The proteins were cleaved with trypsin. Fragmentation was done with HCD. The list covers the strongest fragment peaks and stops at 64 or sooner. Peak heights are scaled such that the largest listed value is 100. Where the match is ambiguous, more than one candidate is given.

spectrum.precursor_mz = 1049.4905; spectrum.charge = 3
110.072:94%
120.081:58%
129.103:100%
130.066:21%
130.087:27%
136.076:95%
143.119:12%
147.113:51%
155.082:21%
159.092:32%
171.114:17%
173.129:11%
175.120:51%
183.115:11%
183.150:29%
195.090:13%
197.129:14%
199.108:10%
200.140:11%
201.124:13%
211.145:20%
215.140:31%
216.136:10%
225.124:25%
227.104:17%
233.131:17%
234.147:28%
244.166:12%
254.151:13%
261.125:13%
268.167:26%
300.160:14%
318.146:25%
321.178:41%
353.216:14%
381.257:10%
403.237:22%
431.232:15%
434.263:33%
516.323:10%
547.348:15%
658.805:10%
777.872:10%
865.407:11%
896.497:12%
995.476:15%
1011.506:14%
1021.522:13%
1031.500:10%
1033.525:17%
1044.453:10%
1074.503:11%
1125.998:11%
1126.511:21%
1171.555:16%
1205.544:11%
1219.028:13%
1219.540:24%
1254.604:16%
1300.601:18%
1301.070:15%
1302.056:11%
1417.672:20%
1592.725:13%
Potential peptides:
1. YPGILYNHDNEYLHYQDDWYILSSK 99%
Mods: none
Elemental formula: C147H200N34O44
Calculated monoisotopic mass: 3145.4458 Da
Explained intensity: 62%
Bond coverage: 15 of 24
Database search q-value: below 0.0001
Order not fixed by the main ion series: Y1-P2, L5-E11, Y12-L13, Q16-D17
Assignments:
immonium H 110.07
y1-H2O 129.10
y1-NH3 130.09
immonium Y 136.08
internal GI-CO 143.12
y1 147.11
internal PG 155.08
immonium W 159.09
internal GI 171.11
internal LS-CO 173.13
internal LS-H2O 183.12
internal LS 201.12
y2-H2O 216.14
a2 233.13
y2 234.15
b2 261.13
internal PGI 268.17
b3 318.15
y3 321.18
a4 403.24
b4 431.23
y4 434.26
y5 547.35
b11++ 658.81
y12++ 777.87
b14++ 865.41
y7 896.50
y8 1011.51
b18++ 1126.00
b19++ 1219.03
b19++ 13C 1219.54
y10 1254.60
y11 1417.67
b13 1592.73